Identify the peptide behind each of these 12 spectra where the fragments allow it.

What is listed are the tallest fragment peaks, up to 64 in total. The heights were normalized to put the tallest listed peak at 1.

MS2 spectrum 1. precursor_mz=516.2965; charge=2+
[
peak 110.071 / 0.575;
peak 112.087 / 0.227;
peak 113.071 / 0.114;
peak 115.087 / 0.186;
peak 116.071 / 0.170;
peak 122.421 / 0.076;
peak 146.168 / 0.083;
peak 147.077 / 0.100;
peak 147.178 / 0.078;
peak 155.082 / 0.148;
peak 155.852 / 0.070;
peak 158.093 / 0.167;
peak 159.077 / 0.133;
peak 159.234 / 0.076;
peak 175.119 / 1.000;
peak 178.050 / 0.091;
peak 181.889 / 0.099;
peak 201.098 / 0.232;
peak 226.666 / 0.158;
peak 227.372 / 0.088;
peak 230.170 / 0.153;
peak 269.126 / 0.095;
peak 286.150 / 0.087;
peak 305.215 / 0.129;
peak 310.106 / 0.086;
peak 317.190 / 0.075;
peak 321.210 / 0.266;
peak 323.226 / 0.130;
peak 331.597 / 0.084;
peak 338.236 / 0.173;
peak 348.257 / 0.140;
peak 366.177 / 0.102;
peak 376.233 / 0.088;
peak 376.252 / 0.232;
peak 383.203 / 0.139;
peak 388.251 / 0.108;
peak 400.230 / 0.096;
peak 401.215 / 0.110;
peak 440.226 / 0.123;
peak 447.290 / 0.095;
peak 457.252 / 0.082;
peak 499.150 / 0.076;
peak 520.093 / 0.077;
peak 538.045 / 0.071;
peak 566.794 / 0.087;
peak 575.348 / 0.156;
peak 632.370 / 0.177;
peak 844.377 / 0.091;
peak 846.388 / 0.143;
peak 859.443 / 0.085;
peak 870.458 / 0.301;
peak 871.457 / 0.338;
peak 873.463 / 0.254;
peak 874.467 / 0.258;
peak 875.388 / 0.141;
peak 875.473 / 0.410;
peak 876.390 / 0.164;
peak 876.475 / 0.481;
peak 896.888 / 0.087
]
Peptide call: [+304.2071]-AAQGPQR - 55%; else something unlisted - 45%
Observed mass: 1030.578 Da
Peak annotations:
  175.119 y1
  376.252 b1
  112.087 imm R-NH3
  632.370 b4
  158.093 y1-NH3
  575.348 b3
  348.257 a1
  383.203 y3-NH3
  305.215 intact tag
  440.226 y4-NH3
  400.230 y3
  447.290 b2
  286.150 y2-NH3
  457.252 y4

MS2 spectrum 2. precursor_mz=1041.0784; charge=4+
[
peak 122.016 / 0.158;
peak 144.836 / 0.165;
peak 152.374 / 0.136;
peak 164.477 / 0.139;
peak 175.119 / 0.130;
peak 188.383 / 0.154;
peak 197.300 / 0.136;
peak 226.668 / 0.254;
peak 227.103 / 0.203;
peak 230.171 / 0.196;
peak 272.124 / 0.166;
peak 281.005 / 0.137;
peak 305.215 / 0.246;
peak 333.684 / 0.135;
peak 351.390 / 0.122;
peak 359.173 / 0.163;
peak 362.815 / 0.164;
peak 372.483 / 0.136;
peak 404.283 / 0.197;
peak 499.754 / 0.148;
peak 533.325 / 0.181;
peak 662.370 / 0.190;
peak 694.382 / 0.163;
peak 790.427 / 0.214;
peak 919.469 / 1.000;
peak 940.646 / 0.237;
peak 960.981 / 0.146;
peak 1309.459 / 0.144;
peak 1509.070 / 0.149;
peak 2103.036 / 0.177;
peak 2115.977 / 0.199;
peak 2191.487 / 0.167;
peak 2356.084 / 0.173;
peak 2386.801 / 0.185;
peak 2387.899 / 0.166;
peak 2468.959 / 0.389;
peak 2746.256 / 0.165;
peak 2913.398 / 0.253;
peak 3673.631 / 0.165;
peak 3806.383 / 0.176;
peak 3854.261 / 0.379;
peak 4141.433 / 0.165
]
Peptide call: [+304.2071]-VEEQEPELTSTPNFVVEVIK[+304.2071]NDDGK[+304.2071]K[+304.2071] - 60%; else something unlisted - 40%
Observed mass: 4160.284 Da
Peak annotations:
  919.469 b5
  305.215 intact tag
  940.646 y3
  790.427 b4
  404.283 b1
  662.370 b3
  533.325 b2
  359.173 int. PNF

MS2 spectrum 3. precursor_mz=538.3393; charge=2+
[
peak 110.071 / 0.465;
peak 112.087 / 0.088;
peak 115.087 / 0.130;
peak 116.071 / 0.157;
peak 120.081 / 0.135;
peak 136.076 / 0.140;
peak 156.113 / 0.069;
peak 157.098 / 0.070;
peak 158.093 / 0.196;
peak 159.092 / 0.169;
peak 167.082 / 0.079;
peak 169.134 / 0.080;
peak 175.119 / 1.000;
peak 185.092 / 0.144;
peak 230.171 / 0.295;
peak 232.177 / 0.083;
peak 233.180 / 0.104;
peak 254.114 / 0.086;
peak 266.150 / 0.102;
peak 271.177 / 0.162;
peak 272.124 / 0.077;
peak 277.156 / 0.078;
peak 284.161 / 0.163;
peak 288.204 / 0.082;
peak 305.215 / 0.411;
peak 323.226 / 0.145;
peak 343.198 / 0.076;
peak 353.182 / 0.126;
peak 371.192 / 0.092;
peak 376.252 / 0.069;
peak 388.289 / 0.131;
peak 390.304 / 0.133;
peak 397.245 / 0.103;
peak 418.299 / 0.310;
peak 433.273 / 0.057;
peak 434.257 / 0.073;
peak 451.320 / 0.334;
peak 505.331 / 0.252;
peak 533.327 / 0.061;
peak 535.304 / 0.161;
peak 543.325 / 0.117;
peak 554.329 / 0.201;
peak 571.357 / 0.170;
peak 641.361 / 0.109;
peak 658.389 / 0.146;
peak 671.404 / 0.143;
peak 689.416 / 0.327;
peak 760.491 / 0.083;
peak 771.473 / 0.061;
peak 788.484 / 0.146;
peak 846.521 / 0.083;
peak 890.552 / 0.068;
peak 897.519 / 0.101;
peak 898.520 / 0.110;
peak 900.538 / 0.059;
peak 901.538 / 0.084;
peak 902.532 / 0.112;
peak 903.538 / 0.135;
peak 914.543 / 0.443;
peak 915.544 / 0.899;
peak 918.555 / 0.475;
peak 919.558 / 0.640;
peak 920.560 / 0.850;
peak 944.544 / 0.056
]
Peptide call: [+304.2071]-ISPSVLR - 70%; else something unlisted - 30%
Observed mass: 1074.664 Da
Peak annotations:
  175.119 y1
  305.215 intact tag
  689.416 b4
  418.299 b1
  505.331 b2
  554.329 y5-NH3
  158.093 y1-NH3
  571.357 y5
  284.161 int. PSV
  271.177 y2-NH3
  658.389 y6
  788.484 b5
  671.404 b4-H2O
  390.304 a1
  641.361 y6-NH3
  397.245 int. PSVL
  266.150 int. PSV-H2O
  371.192 int. SPSV
  112.087 imm R-NH3
  254.114 int. SPS-H2O
  760.491 a5
  288.204 y2
  272.124 int. SPS

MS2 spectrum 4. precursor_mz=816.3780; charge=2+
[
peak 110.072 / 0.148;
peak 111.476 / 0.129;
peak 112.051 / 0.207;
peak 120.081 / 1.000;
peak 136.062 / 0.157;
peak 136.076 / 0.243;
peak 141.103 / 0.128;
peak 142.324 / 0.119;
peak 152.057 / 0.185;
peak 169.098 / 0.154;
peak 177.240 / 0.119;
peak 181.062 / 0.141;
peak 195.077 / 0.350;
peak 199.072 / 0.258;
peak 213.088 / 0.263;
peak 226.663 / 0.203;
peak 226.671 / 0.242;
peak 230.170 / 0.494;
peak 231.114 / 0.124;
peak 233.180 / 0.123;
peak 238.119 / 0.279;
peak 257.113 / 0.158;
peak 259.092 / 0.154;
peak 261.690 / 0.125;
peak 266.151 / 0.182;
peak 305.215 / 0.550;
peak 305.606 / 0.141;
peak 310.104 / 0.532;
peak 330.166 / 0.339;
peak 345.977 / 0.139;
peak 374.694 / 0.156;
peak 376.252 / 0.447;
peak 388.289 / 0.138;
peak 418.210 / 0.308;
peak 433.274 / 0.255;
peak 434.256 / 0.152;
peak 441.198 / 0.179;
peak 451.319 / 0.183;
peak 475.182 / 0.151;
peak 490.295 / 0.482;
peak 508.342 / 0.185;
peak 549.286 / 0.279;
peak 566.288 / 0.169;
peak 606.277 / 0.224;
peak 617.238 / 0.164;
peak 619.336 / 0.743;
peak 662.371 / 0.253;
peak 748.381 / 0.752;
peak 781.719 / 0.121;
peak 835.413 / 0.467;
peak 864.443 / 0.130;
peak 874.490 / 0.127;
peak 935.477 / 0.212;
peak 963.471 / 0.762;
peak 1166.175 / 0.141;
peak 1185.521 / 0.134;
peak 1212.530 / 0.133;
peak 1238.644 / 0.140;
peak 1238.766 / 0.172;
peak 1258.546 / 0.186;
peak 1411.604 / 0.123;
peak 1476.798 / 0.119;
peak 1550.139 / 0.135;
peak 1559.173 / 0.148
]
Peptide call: unassigned
Observed mass: 1630.741 Da

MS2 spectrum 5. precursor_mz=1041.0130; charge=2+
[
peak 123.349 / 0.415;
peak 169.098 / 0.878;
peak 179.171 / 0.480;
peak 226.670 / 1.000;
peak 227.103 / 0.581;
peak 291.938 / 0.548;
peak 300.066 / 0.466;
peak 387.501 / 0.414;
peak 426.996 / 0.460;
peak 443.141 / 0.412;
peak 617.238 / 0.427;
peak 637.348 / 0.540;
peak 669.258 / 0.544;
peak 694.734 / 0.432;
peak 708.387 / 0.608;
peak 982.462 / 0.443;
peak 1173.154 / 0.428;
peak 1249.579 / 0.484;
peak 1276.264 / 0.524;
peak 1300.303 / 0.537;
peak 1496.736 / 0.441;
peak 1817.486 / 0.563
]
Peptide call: none found
Observed mass: 2080.011 Da

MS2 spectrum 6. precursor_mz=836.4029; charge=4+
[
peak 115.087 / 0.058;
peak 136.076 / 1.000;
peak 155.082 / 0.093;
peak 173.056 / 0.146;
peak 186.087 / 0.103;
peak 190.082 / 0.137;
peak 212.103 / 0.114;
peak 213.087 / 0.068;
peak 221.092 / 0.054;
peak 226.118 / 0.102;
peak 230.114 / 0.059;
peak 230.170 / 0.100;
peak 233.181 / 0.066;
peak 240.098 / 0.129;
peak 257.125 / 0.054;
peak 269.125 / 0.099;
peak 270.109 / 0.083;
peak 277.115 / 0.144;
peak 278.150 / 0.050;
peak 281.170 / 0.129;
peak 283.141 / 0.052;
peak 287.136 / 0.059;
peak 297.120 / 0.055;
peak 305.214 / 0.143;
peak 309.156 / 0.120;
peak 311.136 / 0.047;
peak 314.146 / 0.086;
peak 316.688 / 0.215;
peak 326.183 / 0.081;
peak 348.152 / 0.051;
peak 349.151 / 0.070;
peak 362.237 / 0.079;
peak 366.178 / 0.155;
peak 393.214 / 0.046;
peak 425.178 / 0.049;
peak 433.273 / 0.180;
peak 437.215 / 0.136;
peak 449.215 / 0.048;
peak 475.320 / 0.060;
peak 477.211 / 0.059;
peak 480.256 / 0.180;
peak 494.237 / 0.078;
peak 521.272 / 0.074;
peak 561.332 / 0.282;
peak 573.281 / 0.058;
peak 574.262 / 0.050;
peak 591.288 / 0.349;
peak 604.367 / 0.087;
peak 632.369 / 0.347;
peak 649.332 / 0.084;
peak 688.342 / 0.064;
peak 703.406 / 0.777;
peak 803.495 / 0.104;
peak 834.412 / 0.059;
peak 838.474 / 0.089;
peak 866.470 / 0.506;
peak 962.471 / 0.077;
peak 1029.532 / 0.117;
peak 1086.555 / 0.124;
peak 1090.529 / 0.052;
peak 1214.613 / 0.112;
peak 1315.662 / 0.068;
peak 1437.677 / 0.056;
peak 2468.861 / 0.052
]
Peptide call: none found
Observed mass: 3341.582 Da

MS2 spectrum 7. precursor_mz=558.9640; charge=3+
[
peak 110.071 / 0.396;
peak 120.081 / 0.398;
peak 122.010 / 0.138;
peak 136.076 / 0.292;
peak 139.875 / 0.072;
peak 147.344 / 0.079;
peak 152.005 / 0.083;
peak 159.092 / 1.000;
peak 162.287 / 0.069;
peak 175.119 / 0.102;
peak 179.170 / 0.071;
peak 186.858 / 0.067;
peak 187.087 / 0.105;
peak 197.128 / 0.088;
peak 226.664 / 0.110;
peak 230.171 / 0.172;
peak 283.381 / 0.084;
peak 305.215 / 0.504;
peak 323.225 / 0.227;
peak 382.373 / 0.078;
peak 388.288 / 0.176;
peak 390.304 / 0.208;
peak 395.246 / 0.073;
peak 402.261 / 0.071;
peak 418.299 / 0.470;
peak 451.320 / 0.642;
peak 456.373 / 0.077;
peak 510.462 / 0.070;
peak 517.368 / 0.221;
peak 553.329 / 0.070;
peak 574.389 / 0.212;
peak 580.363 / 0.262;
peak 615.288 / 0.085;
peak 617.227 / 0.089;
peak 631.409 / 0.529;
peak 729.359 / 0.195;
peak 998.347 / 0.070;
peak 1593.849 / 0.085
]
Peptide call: [+304.2071]-IVGGWEC[+45.9877]EK[+304.2071] - 98%
Chemical formula: C62[13C]14H121N13[15N]4O20S2
Calculated monoisotopic mass: 1673.8766 Da
Precursor mass error: -3.9 ppm
Share of listed intensity explained: 55%
Bond coverage: 7 of 8
Observed mass: 1673.870 Da
Residues whose order the peaks leave open: W5-E6
Peak annotations:
  159.092 imm W
  451.320 y1
  631.409 b4
  305.215 intact tag
  418.299 b1
  580.363 y2
  517.368 b2
  574.389 b3
  390.304 a1
  729.359 y3

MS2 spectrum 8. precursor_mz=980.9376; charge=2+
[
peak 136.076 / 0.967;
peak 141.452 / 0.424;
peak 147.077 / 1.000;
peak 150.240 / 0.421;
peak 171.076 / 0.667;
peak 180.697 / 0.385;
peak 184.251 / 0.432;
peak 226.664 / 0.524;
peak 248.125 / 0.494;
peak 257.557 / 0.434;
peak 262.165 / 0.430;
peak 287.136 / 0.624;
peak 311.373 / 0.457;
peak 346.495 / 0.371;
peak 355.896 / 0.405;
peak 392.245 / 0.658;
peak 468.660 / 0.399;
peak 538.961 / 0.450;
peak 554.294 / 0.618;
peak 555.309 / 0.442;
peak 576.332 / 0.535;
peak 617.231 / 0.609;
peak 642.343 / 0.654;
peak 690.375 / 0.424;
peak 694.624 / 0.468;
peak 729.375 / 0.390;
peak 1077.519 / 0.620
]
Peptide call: unidentified
Observed mass: 1959.861 Da

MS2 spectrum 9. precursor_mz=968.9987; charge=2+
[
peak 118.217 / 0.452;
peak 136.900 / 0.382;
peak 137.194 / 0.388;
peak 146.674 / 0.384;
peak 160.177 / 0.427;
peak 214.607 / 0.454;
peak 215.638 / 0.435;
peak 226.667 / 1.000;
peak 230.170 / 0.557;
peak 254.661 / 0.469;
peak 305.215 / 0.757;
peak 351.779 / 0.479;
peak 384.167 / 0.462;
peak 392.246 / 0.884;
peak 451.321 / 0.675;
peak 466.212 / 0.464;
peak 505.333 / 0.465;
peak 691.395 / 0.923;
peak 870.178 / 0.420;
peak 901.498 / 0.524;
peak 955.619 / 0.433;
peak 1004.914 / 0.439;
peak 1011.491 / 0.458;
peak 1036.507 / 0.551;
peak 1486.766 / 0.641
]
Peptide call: [+304.2071]-SIADSEESEAYK[+304.2071] - 85%; else something unlisted - 15%
Chemical formula: C71[13C]14H135N15[15N]4O31
Calculated monoisotopic mass: 1935.9922 Da
Precursor mass error: -4.9 ppm
Share of listed intensity explained: 35%
Bond coverage: 5 of 11
Observed mass: 1935.983 Da
Residues whose order the peaks leave open: A3-D4, S5-E7, S8-Y11
Peak annotations:
  691.395 b4
  392.246 b1
  305.215 intact tag
  451.321 y1
  1036.507 b7
  901.498 y5
  505.333 b2

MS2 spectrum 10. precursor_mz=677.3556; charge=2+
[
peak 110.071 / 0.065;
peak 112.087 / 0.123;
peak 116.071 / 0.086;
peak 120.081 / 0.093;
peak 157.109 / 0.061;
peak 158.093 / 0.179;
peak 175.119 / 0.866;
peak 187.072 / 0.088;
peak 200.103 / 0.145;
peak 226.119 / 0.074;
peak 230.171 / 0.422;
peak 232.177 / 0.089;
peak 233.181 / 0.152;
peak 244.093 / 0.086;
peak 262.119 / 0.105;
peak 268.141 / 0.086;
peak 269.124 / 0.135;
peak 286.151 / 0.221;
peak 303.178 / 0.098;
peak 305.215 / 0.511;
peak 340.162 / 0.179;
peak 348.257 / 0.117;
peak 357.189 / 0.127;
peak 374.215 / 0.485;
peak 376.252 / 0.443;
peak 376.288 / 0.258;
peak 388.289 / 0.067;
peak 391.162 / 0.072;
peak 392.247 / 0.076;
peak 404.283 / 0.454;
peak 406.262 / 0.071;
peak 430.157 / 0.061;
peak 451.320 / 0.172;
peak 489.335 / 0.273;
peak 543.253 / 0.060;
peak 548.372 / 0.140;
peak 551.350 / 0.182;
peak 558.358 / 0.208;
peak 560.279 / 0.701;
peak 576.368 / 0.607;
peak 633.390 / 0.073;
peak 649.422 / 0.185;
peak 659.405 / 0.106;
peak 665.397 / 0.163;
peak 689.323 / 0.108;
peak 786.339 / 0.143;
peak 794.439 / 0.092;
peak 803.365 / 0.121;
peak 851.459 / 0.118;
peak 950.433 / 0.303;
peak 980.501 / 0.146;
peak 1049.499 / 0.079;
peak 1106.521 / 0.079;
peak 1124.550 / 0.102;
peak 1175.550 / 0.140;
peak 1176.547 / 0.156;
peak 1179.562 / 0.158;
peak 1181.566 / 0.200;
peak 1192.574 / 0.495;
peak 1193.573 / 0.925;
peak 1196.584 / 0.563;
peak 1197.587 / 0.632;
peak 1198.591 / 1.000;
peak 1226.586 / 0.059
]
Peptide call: unassigned
Observed mass: 1352.697 Da

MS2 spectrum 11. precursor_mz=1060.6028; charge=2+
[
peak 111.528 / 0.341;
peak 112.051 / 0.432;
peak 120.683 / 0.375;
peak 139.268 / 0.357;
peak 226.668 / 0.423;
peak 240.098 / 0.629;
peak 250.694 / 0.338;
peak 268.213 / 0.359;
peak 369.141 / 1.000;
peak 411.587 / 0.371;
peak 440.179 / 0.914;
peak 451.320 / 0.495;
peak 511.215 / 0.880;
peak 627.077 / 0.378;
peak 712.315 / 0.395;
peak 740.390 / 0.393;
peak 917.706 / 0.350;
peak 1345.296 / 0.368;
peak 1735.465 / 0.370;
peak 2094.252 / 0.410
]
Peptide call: unidentified
Observed mass: 2119.191 Da

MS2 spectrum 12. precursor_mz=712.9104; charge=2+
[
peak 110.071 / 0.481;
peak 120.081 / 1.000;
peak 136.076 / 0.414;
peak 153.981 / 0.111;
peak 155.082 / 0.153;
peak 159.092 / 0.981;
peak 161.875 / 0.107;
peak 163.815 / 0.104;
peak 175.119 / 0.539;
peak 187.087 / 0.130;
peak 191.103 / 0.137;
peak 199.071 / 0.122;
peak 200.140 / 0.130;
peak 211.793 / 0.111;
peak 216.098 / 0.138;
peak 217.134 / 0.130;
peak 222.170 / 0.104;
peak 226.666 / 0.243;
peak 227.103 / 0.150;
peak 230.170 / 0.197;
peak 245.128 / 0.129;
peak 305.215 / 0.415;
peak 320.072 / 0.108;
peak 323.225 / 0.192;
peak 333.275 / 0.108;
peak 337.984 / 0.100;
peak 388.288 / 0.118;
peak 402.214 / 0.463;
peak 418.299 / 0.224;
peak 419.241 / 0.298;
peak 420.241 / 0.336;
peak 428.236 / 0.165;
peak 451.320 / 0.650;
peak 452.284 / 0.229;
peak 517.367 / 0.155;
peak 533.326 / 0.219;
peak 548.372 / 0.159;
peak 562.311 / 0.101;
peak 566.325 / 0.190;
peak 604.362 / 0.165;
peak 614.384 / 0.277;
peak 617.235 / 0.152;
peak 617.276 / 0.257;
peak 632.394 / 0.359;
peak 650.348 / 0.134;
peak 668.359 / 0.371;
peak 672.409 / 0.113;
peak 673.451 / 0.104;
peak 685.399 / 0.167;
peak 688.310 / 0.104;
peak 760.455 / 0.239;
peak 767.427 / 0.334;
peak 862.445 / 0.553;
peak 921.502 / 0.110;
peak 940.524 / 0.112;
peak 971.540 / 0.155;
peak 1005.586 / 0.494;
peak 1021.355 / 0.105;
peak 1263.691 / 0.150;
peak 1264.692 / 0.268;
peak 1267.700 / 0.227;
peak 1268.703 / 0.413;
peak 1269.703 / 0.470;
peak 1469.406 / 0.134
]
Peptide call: [+304.2071]-DIVQFVPFR - 60%; else something unlisted - 40%
Observed mass: 1423.806 Da
Peak annotations:
  120.081 imm F
  175.119 y1
  1005.586 y8
  402.214 y3-NH3
  305.215 intact tag
  632.394 b3
  420.241 b1
  419.241 y3
  614.384 b3-H2O
  760.455 b4
  533.326 b2

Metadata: The sample comes from Homo sapiens. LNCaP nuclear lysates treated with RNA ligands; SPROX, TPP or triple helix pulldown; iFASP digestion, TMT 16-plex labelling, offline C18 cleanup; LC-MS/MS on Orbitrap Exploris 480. Recorded for this sample: strain: LNCaP; material: nuclear lysate. Proteins were subjected to digestion with trypsin. The mass spectrometer used was Orbitrap Exploris 480, with HCD as the fragmentation method.